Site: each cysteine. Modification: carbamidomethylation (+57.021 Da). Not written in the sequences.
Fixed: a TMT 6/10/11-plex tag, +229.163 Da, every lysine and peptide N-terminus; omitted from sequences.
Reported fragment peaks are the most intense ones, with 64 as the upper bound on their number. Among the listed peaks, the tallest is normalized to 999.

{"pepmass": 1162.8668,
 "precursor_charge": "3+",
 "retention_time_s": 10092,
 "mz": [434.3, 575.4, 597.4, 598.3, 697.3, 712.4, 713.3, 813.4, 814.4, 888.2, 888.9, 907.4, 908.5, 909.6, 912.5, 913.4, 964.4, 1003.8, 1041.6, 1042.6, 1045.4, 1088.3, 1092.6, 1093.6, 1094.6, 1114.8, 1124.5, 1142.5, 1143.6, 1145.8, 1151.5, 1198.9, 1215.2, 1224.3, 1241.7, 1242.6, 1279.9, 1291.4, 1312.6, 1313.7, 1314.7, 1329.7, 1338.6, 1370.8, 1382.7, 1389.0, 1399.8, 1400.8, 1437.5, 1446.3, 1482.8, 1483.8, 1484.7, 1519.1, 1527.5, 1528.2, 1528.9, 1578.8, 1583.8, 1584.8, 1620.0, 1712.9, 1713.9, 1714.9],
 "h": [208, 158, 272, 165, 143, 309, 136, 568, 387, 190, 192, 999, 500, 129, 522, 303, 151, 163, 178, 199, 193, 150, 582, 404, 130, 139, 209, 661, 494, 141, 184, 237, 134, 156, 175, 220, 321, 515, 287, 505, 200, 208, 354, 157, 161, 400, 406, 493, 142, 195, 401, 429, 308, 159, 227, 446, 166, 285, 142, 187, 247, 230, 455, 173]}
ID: FCCPIGQGYGLTESCGAGTVTEVTDYTTGR (very high)
Mods: only the fixed ones
Calculated mass: 3485.5740 Da
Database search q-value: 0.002
Protein match: Long-chain-fatty-acid--CoA ligase 4 (ACSL4, O60488)
Position in protein: 458-487
Specificity: one end was not made by the enzyme
Peaks accounted for:
  434.3 y4
  597.4 y5 +Y
  712.4 y6 +D
  813.4 y7 +T
  912.5 y8 +V
  1041.6 y9 +E
  1142.5 y10 +T
  1241.7 y11 +V
  1399.8 y13 +GT
  888.2 y17++
  1088.3 y21++
  697.3 b3 +FCC
  907.4 b5 +PI
  964.4 b6 +G
  1092.6 b7 +Q
  575.4 b8++ +G
  1312.6 b9 +Y
  1482.8 b11 +GL
  1583.8 b12 +T
  1712.9 b13 +E
  1527.5 b26++
  1124.5 y10-H2O
  1382.7 y13-NH3
  1114.8 b19-H2O++
  713.3 y6 isotope
  814.4 y7 isotope
  908.5 b5 isotope
  913.4 y8 isotope
  1093.6 b7 isotope
  1143.6 y10 isotope
  1483.8 b11 isotope

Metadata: Taxonomy: Homo sapiens. The sample: run type: fraction series; strain: Jurkat; material: cells; health: T-cell acute lymphoblastic leukemia cell line; time: 4 hours; tmt channels: vehicle (DMSO) x3, ALV1 1 µM, ALV2 1 µM; fraction: 10. The sample was digested using trypsin. Setup: Orbitrap Fusion Lumos, CID. Fragments were measured at unit resolution, so match them within 0.5 m/z.